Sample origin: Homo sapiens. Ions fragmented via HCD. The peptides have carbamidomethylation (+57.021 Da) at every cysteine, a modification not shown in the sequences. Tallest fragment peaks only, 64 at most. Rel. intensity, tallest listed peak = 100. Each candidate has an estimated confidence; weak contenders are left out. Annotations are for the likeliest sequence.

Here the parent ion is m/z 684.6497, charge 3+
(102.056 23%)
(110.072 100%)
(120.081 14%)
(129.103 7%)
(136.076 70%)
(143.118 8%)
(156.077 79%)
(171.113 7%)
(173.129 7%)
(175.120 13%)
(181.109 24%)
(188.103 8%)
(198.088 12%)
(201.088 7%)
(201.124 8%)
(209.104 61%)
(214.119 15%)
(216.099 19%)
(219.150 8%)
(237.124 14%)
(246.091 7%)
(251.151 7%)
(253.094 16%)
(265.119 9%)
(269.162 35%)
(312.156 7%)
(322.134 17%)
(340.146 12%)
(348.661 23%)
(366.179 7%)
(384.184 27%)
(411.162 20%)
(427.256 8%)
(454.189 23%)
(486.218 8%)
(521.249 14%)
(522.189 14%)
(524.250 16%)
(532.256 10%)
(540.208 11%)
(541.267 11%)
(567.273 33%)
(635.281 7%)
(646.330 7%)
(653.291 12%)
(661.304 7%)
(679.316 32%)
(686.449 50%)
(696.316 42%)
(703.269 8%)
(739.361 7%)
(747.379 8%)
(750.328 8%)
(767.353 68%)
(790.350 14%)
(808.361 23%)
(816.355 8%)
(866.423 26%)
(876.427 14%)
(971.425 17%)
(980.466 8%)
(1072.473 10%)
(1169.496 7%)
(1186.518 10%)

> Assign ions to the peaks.
156.077: y(1), 269.162: y(2), 521.249: y(4), 679.316: y(6), 808.361: y(7), 971.425: y(8), 486.218: y(8)^2, 1072.473: y(9), 1186.518: y(10), 209.104: b(2), 340.146: b(3), 454.189: b(4), 567.273: b(5), 696.316: b(6), 348.661: b(6)^2, 767.353: b(7), 866.423: b(8), 980.466: b(9), 251.151: y(2)-H2O, 366.179: y(3)-H2O, 661.304: y(6)-H2O, 790.350: y(7)-H2O, 1169.496: y(10)-NH3, 322.134: b(3)-H2O, 750.328: b(7)-NH3, 532.256: b(10)-H2O^2, 181.109: a(2), 739.361: a(7), 143.118: internal AV-CO, 171.113: internal AV, 188.103: internal NT-CO, 198.088: internal NT-H2O, 201.088: internal EA, 214.119: internal VN, 216.099: internal NT, 237.124: internal TY-CO, 246.091: internal MN, 253.094: internal HD, 265.119: internal TY, 411.162: internal GTHD, 102.056: imm E, 110.072: imm H, 136.076: imm Y

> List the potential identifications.
HAMNLEAVNTYEGTHDIH
Match probability: 99%